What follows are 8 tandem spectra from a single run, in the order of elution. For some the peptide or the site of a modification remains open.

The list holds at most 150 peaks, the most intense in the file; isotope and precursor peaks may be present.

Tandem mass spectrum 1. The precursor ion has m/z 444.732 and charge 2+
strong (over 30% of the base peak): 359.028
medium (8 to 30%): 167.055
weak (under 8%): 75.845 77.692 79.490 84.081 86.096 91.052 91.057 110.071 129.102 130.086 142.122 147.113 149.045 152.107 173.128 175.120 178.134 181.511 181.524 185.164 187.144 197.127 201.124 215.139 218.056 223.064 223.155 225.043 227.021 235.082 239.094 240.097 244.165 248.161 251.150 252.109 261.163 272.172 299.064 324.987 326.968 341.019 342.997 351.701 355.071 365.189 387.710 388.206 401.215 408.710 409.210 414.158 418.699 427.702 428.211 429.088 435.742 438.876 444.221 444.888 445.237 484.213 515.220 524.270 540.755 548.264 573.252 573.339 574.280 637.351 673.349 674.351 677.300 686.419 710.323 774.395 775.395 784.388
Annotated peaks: none
Shortlist: none found

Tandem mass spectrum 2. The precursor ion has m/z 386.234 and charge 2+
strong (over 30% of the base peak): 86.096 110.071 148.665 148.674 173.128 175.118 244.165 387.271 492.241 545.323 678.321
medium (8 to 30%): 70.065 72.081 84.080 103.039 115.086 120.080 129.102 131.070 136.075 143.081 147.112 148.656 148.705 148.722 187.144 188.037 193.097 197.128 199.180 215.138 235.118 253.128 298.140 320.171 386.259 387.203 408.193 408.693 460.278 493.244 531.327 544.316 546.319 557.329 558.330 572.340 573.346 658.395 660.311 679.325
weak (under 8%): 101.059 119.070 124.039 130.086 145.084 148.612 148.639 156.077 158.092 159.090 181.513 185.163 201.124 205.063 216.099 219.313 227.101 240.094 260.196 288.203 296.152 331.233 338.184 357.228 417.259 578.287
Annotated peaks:
70.065 imm. P
84.080 imm. K-NH3
86.096 imm. L/I
129.102 y1-H2O
130.086 y1-NH3
147.112 y1
187.144 a2
197.128 b2-H2O
215.138 b2
260.196 y2
331.233 y3
460.278 y4
557.329 y5
558.330 y5 iso1
Shortlist:
  LTPEALK: 70%

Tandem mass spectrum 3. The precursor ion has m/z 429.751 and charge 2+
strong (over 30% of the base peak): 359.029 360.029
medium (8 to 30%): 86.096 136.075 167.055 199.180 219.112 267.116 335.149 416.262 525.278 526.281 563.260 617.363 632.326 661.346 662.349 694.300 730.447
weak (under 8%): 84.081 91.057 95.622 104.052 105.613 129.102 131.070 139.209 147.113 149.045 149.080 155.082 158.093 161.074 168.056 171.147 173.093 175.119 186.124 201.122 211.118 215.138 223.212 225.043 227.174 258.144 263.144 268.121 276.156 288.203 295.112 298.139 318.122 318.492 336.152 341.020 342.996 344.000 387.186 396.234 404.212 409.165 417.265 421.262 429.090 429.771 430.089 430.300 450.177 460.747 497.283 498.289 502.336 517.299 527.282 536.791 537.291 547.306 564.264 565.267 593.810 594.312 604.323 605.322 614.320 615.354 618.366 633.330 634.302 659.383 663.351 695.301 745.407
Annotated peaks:
84.081 imm. K-NH3
86.096 imm. L/I
129.102 y1-H2O
147.113 y1
199.180 a2
227.174 b2
258.144 y2-H2O
276.156 y2
387.186 y3-NH3
404.212 y3
517.299 y4
614.320 y5-H2O
632.326 y5
633.330 y5 iso1
745.407 y6
Shortlist:
  LLDIQEK: 45%
  IIDIQEK: 45%
These differ only by I and L, which have the same mass.

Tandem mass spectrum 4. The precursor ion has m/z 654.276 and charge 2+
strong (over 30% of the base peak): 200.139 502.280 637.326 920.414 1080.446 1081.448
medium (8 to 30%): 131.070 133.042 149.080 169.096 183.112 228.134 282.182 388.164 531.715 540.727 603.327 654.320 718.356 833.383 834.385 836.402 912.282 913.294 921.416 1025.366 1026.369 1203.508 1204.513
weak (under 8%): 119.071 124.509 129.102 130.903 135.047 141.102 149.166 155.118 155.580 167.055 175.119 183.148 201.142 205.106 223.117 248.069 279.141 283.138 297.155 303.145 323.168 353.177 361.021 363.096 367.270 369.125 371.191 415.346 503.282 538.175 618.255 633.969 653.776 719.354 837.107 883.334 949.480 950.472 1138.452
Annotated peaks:
133.042 imm. C(cam)
141.102 a2
169.096 b2
282.182 b3
653.776 p(2+)
1025.366 y9
1026.369 y9 iso1
1138.452 y10
Shortlist:
  APINGC(cam)C(cam)SLDAE selected as M+1: 30%

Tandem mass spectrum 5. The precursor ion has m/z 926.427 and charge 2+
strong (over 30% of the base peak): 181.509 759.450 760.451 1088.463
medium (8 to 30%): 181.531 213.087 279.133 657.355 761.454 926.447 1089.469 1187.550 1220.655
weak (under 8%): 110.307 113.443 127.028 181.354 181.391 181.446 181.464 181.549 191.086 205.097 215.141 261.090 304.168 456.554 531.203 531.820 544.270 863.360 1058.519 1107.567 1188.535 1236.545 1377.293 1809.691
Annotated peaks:
205.097 y1
215.141 b2
304.168 y2
544.270 b5
657.355 b6
1058.519 b10
1187.550 b11
Shortlist:
  LTNTNISDAQEMETVW: 90%
Chemical formula: C78H122N20O30S; Monoisotopic mass: 1850.8356 Da; Taxon: Homo sapiens

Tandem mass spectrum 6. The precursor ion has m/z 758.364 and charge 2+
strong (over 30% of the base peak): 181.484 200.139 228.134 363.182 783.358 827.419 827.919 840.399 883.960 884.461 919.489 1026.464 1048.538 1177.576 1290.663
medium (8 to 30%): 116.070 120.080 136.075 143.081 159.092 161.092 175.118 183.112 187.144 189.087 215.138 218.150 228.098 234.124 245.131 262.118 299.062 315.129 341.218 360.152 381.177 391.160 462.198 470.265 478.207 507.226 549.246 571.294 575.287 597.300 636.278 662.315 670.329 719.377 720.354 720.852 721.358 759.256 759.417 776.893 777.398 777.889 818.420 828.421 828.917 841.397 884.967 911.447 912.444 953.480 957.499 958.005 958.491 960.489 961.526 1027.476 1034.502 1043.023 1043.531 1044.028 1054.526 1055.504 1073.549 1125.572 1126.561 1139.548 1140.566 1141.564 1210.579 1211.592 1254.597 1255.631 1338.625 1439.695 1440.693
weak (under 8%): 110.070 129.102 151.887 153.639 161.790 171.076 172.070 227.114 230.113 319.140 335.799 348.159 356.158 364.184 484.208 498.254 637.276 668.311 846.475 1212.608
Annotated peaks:
110.070 imm. H
120.080 imm. F
159.092 imm. W
227.114 y2
234.124 a2
262.118 b2
356.158 y3
391.160 b3
462.198 b4
484.208 y4
597.300 y5
840.399 y7
841.397 y7 iso1
953.480 y8
1054.526 y9
1125.572 y10
1254.597 y11
Shortlist:
  NFEATLGWLQEHA: 90%
Chemical formula: C69H98N18O21; Monoisotopic mass: 1514.7154 Da; Taxon: Homo sapiens

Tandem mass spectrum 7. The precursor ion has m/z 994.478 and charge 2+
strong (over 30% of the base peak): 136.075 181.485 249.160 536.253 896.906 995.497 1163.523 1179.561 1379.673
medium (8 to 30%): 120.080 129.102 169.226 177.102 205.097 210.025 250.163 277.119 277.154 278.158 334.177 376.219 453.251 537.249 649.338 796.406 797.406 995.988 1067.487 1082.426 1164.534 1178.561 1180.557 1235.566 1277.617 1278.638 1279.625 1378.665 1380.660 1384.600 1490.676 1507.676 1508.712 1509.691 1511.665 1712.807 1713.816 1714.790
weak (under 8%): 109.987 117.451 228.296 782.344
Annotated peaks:
120.080 imm. F
129.102 y1-H2O
136.075 imm. Y
249.160 a2
250.163 a2 iso1
277.154 b2
334.177 b3
376.219 y3
536.253 y4
649.338 y5
796.406 y6
797.406 y6 iso1
1178.561 y10
1277.617 y11
1378.665 y12
1490.676 y13-NH3
Shortlist:
  YIGFETVN(-nh3)GDIFIC(cam)TQK: 70%

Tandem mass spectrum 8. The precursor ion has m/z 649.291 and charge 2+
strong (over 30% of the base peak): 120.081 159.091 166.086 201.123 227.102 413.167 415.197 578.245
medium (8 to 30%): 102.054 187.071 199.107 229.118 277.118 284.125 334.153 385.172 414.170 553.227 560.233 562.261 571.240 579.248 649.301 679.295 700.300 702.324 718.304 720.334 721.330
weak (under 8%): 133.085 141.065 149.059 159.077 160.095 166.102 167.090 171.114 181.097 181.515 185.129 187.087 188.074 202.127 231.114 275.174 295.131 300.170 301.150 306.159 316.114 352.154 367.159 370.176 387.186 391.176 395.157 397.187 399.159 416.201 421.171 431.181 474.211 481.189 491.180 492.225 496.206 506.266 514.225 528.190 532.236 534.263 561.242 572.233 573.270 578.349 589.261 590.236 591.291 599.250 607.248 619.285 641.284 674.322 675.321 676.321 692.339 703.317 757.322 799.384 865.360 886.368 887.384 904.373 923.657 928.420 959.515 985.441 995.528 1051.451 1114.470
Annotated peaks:
102.054 imm. E
120.081 imm. F
141.065 GT-H2O internal
159.077 GT internal
159.091 imm. W
160.095 imm. W iso1
166.086 y1
167.090 y1 iso1
171.114 TP-CO internal
181.097 TP-H2O internal
187.071 EG internal
188.074 EG internal iso1
199.107 TP internal
201.123 a2
202.127 a2 iso1
227.102 PE internal
229.118 b2
277.118 y2-H2O
284.125 PEG internal
295.131 y2
300.170 IW internal
306.159 WF-CO internal
316.114 EGE internal
334.153 WF internal
352.154 y3
385.172 GTPE internal
391.176 WFG internal
397.187 b3-H2O
413.167 PEGE internal
414.170 PEGE internal iso1
415.197 b3
416.201 b3 iso1
481.189 y4
492.225 WFGT internal
560.233 y5-H2O
562.261 b4
578.245 y5
579.248 y5 iso1
591.291 a5
619.285 b5
679.295 y6
692.339 a6
702.324 b6-H2O
718.304 y7-H2O
720.334 b6
799.384 b7-H2O
865.360 y8-H2O
928.420 b8-H2O
985.441 b9-H2O
1051.451 y9-H2O
1114.470 b10-H2O
Shortlist:
  DIWFGTPEGEF: 99%
Chemical formula: C62H80N12O19; Monoisotopic mass: 1296.5663 Da; Taxon: Homo sapiens

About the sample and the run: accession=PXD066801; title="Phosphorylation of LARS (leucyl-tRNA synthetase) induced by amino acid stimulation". Sample from Homo sapiens. Conditions of this sample: strain: HEK293T; material: cells; genotype: overexpression of FLAG-tagged LARS; extract: anti-FLAG affinity purification, in-gel digest of LARS band. Enzymatic digestion was performed using trypsin. Instrument used: Orbitrap Eclipse.